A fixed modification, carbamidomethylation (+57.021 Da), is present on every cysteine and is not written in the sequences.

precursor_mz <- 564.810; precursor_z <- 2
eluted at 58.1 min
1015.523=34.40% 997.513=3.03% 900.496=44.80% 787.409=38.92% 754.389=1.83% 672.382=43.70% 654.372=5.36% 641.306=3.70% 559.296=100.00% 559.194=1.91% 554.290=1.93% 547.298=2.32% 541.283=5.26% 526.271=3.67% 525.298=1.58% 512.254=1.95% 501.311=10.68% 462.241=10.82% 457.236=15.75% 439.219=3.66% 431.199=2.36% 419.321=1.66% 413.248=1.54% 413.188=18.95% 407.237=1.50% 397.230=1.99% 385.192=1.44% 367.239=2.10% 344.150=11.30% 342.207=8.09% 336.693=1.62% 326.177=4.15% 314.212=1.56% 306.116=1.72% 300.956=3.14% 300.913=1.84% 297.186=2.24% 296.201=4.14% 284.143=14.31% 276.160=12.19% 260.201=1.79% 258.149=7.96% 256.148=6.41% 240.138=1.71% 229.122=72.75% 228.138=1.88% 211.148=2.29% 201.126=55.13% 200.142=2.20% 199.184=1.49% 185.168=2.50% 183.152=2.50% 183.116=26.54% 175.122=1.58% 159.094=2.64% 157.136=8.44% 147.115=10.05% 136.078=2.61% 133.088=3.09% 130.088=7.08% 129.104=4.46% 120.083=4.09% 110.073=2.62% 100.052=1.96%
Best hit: LDLDLPWEK
Assignment confidence: confident, 99%
Mods: none
Matched intensity: 83%
Protein: S-adenosylmethionine synthase (metK, A0A1D2LKG8)
Protein positions: 378-386
Protein's organism: Brochothrix thermosphacta
Neutral mass: 1127.605 Da
Residues the ladder does not order: none
Fragment annotation: 559.296: y4 | 229.122: b2 | 201.126: a2 | 900.496: y7 | 672.382: y5 | 787.409: y6 | 1015.523: y8 | 413.188: int PWE | 457.236: b4 | 284.143: int PW | 276.160: y2 | 344.150: int DLD | 462.241: y3 | 147.115: y1 | 342.207: b3 | 258.149: y2-18 | 130.088: y1-17 | 256.148: int PW-28 | 654.372: y5-18 | 541.283: y4-18 | 129.104: y1-18 | 326.177: int DLP | 526.271: int LPWE | 997.513: y8-18 | 159.094: Imm-W | 183.152: int LP-28 | 211.148: int LP | 397.230: int LPW | 512.254: int DLPW | 336.693: y5^2 | 314.212: a3

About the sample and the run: Recorded for this sample: material: bacterial cells; medium: meat simulation medium; time: exponential growth phase. Protein digestion was performed with trypsin. Fragmentation was carried out by HCD, with Q Exactive HF-X as the instrument.